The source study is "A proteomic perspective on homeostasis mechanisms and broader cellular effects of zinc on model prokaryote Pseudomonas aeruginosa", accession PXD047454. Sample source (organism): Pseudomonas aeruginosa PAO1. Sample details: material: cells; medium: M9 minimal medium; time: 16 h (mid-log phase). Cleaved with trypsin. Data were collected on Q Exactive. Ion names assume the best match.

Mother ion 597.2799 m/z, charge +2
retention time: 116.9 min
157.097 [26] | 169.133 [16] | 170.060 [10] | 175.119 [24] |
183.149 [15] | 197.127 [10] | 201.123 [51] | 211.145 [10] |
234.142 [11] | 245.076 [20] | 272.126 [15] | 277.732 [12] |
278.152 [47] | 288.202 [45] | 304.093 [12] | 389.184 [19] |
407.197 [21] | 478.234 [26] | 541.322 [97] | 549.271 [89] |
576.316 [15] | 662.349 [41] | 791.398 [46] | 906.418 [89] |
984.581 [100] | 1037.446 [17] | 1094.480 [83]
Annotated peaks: 278.152: y2, 407.197: y3, 478.234: y4, 549.271: y5, 662.349: y6, 791.398: y7, 906.418: y8, 1037.446: y9, 1094.480: y10, 157.097: b2, 389.184: y3-H2O, 245.076: internal-DE, 272.126: internal-AAE, 304.093: internal-GMD
Candidate sequences:
1. VGMDELAAEMK (99%)
Mods: none
Theoretical neutral mass: 1192.5468 Da
Precursor mass error: -1.3 ppm
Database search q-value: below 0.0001
Protein match: Large ribosomal subunit protein uL1 (rplA, Q9HWC6)
Location: 95-105